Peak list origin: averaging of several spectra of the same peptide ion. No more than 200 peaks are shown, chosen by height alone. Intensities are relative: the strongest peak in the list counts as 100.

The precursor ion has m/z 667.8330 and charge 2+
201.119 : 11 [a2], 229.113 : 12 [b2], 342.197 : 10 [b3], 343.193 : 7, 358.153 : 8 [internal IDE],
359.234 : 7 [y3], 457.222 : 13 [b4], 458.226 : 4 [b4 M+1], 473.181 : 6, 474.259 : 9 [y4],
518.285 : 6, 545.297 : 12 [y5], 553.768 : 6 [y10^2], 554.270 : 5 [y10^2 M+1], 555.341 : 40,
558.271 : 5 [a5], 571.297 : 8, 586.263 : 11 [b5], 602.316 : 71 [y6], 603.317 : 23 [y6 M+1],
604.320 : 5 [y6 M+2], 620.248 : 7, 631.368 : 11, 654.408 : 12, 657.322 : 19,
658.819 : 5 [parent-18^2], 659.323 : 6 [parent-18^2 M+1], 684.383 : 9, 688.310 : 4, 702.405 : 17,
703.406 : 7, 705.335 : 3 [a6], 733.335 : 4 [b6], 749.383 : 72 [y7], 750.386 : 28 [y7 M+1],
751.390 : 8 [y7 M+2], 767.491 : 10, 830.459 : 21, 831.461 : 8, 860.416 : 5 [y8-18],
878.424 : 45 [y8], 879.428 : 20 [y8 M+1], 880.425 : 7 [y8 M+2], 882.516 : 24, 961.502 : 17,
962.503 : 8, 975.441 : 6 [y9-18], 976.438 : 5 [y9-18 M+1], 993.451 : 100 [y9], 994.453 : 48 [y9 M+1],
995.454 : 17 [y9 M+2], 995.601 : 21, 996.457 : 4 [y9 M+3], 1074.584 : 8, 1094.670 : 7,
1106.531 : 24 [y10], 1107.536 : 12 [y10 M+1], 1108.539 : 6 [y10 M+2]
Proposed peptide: DLIDEFGADALR, near certain, 99%
Modified residues: none

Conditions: The sample originates from Zea mays. Precursor fragmentation: CID.